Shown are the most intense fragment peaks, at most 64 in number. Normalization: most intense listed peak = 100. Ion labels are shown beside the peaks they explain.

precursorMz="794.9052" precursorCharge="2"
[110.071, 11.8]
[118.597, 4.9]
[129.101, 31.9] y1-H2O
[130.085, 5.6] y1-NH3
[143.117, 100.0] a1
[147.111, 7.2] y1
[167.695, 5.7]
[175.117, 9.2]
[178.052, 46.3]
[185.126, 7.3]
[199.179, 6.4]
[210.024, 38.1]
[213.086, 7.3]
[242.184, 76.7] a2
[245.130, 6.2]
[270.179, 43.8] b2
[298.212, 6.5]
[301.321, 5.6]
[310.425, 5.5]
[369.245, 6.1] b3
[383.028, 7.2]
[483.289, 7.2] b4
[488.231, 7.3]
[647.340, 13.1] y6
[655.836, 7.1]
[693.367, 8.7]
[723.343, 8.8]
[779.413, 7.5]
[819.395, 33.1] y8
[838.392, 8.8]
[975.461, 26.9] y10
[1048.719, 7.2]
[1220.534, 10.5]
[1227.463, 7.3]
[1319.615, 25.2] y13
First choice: (+57.02)-IVVNMGVGDAARDSK - very low, 30%
Measured neutral mass: 1587.796 Da

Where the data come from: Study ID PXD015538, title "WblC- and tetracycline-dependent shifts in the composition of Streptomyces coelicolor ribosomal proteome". Organism(s): Streptomyces coelicolor A3(2). Experimental condition: strain: A3(2); material: 70S ribosome fraction; genotype: wblC deletion mutant; treatment: tetracycline; dose: 0.25 µg/ml; time: 2 h. Proteins were subjected to digestion with trypsin. Measured on Q Exactive (HCD).